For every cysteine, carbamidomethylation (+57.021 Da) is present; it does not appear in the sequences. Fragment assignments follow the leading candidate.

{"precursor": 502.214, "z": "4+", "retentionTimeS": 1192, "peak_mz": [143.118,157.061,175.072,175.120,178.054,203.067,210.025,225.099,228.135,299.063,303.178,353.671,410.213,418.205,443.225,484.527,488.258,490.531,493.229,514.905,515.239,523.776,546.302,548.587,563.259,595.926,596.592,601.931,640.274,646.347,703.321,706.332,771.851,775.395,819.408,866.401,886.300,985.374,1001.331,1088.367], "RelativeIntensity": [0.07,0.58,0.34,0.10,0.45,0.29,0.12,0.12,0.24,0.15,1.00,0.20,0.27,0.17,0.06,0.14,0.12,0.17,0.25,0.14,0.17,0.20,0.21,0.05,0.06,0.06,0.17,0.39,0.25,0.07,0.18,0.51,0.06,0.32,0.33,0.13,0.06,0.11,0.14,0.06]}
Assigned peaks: 175.072 a2, 175.120 y1, 203.067 b2, 228.135 internal AGV, 303.178 y2, 353.671 y5^2, 410.213 y6^2, 418.205 y3, 488.258 y8^2, 514.905 y13^3, 515.239 y13^3 M+1, 523.776 y9^2, 546.302 y4, 548.587 y14^3, 601.931 y15^3, 640.274 y16^3, 703.321 y12^2, 706.332 y5, 771.851 y13^2, 819.408 y6, 1088.367 b10
Sequence: SDCTHDEDAGVICKDQR
P(correct): 99%
Runners-up: -
Formula: C77H124N26O33S2
Share of listed intensity explained: 62%
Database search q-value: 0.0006
From protein: Lysyl oxidase homolog 3 (LOXL3, P58215)
Position in protein: 132-148
Observed mass: 2004.827 Da
Order not fixed by the main ion series: D6-D8

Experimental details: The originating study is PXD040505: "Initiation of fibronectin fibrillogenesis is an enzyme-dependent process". This sample is of Homo sapiens origin. The proteins underwent trypsin digestion. Peptide fragmentation: HCD.